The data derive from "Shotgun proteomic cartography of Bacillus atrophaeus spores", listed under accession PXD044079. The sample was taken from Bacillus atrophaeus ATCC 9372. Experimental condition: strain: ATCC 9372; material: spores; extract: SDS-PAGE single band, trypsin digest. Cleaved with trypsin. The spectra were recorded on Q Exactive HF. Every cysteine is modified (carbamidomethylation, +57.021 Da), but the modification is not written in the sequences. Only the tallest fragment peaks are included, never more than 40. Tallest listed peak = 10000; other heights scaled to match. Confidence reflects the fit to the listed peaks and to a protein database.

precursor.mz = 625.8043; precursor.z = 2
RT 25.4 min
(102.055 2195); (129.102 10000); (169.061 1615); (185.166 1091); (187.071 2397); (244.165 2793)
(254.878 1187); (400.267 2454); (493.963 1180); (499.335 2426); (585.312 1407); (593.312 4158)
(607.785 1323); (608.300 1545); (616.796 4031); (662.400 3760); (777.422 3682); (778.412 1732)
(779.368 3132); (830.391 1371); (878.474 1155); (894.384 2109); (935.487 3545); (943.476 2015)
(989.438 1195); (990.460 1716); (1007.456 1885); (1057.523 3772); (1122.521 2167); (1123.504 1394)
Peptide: EGEGTDYVRPK (0.99)
Mods: none | Formula: C53H83N15O20 | Calculated mass: 1249.5939 Da | Mass error: +0.1 ppm | Share of listed intensity explained: 58% | Cleavages seen: 8 of 10 | From protein: Penicillin-binding protein 1 (BATR1942_02680, A0ABN3Z7L4) | Protein positions: 699-709 | Taxon: Bacillus atrophaeus | Observed mass: 1249.594 Da
Identified fragments:
244.165	y2+
400.267	y3+
499.335	y4+
662.400	y5+
777.422	y6+
878.474	y7+
935.487	y8+
187.071	b2+
1007.456	b9+
129.102	y1-H2O+
169.061	b2-H2O+
989.438	b9-H2O+
102.055	a1+
616.796	precursor-H2O++